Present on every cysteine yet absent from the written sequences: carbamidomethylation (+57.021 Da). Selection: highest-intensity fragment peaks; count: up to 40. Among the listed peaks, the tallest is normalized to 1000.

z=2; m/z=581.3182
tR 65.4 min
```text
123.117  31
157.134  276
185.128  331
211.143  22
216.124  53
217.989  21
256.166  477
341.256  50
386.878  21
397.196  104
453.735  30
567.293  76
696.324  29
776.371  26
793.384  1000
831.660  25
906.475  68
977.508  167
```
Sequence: ALAIPEQYTR
Confidence in the match: 0.99
Chemical formula: C52H84N14O16
Calculated mass: 1160.6190 Da
Error: +2.5 ppm
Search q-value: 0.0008
Protein: Uncharacterized protein (BV898_16258, A0A9X6NCX1)
Residues: 53-62
Measured neutral mass: 1160.622 Da
Specificity: one end was not made by the enzyme
Stretches of unproven order: A1-L2, Q7-R10
Assigned peaks:
- y4, 567.29
- y5, 696.32
- y6, 793.38
- y6 2+, 397.20
- y7, 906.48
- y7 2+, 453.74
- y8, 977.51
- b2, 185.13
- b3, 256.17
- a2, 157.13
- internal IP, 211.14

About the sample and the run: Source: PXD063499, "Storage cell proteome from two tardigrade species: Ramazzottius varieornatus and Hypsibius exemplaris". Species in the dataset: Ramazzottius varieornatus and Hypsibius exemplaris. Enzyme used for proteolysis: trypsin. Peptides were fragmented with HCD and the spectra were recorded on Orbitrap Exploris 480.